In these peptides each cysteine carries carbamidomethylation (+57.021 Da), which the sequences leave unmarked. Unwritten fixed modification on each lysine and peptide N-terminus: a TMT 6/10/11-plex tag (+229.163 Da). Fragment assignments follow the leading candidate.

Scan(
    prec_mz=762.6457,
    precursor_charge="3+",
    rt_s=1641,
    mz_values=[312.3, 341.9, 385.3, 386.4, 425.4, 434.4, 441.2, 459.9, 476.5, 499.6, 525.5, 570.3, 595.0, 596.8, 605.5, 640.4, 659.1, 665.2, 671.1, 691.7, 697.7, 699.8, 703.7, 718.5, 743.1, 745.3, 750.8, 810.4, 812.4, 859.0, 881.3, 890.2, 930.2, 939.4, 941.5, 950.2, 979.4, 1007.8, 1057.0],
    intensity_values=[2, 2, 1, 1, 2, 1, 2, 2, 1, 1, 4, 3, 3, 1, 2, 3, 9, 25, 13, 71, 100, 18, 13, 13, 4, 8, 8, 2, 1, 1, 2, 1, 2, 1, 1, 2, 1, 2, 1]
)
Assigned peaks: y2 = 312.3, b4-H3PO4^2 = 341.9, b7-H3PO4^2 = 525.5, y7-H3PO4 = 881.3
Peptide candidates:
  RLS[Phospho]NSS[Phospho]LCS[Phospho]IEEEHR	weak, 50%
  RLS[Phospho]NS[Phospho]SLCS[Phospho]IEEEHR	very weak, 20%
  RLSNS[Phospho]S[Phospho]LCS[Phospho]IEEEHR	very weak, 20%

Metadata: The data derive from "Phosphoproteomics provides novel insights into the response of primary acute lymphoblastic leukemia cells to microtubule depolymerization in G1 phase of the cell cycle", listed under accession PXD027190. Species sampled: Homo sapiens. Sample details: strain: ALL-5 primary acute lymphoblastic leukemia cells; material: cells (G1 phase, elutriated); health: acute lymphoblastic leukemia; medium: Iscove's Modified Dulbecco's Medium with supplements; extract: phosphopeptide enriched (TiO2 and Fe-NTA). The proteins underwent trypsin digestion. Mass spectrometer used: Orbitrap Fusion Lumos. Fragment tolerance: 0.5 m/z.